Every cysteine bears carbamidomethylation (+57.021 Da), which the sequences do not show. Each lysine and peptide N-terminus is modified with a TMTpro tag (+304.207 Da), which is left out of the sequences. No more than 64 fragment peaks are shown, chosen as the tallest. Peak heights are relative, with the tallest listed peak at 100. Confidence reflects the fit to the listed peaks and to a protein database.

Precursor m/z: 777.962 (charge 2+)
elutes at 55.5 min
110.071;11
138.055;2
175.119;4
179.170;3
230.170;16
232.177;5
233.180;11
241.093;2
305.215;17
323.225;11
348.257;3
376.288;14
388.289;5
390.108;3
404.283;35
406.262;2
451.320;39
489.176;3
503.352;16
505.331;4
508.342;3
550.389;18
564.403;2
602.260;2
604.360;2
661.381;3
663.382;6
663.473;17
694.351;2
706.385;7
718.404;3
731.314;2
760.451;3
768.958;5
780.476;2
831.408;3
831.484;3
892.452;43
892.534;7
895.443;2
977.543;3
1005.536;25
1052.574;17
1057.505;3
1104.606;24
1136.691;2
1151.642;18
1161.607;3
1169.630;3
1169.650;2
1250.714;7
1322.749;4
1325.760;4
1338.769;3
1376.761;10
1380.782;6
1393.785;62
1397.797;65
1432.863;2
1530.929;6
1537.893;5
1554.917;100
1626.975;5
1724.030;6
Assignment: VVCNDIVK, firm, 99%
Modifications: only the fixed ones
Formula: C56[13C]14H121N13[15N]4O19S
Calculated mass: 1553.9096 Da
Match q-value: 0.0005
Protein match: Sorting nexin 25 (Snx25, A0A8I5ZS17)
Protein positions: 204-211
Protein's organism: Rattus norvegicus
Precursor neutral mass: 1553.909 Da
Marked peaks: y1 +K (451.320) | y2 +V (550.389) | y3 +I (663.473) | y5 +ND (892.534) | y6 +C (1052.574) | y7 +V (1151.642) | b1 +V (404.283) | b2 +V (503.352) | b3 +C (663.382) | b5 +ND (892.452) | b6 +I (1005.536) | b7 +V (1104.606) | a1 (376.288) | a6 (977.543) | precursor-H2O 2+ (768.958) | precursor (1554.917) | int. CND (390.108) | int. VCND (489.176) | whole tag (305.215)

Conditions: The sample was prepared from Rattus norvegicus. The sample: material: hippocampus; time: aged (70 weeks old at start); tmt mix: ethanol gavage and water gavage rats; fraction: 6. The peptides result from digestion with trypsin. Spectra were acquired on Q Exactive HF.